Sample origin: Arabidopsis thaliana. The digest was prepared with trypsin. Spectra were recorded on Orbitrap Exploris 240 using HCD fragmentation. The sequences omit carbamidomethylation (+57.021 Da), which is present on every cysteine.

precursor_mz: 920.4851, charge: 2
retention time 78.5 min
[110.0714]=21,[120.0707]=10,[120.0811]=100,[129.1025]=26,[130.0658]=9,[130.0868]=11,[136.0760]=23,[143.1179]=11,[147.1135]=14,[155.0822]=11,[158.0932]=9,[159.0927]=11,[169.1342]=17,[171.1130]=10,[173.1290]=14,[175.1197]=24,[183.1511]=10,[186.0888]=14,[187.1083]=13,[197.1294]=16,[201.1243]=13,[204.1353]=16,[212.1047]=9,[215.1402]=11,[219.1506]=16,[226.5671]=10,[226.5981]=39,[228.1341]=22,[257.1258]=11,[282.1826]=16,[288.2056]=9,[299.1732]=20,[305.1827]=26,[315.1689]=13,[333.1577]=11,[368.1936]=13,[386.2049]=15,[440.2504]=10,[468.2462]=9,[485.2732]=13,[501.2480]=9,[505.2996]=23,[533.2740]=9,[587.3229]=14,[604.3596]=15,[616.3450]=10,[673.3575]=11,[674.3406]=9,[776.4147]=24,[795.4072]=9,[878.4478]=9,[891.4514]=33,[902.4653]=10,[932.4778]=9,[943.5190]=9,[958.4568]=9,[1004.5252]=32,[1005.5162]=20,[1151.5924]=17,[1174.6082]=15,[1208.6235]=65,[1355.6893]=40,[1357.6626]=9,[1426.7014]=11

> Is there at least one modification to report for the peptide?
No reportable modification.

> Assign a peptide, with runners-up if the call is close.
{"VSINAFGFLDGDVSLTGK": 0.99}

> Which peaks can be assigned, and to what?
  147.1135 y1 +K
  204.1353 y2 +G
  305.1827 y3 +T
  505.2996 y5 +SL
  604.3596 y6 +V
  776.4147 y8 +GD
  891.4514 y9 +D
  1004.5252 y10 +L
  1151.5924 y11 +F
  1208.6235 y12 +G
  1355.6893 y13 +F
  187.1083 b2 +VS
  485.2732 b5 +INA
  129.1025 y1-H2O
  130.0868 y1-NH3
  282.1826 b3-H2O
  468.2462 b5-NH3
  932.4778 b9-NH3
  158.0932 int NA-CO
  173.1290 int SI-CO
  186.0888 int NA
  197.1294 int LT-H2O
  201.1243 int SI
  215.1402 int LT
  228.1341 int IN
  299.1732 int INA
  315.1689 int SIN
  333.1577 int NAF
  386.2049 int SINA
  120.0811 immonium F

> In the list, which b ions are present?
b2 and b5.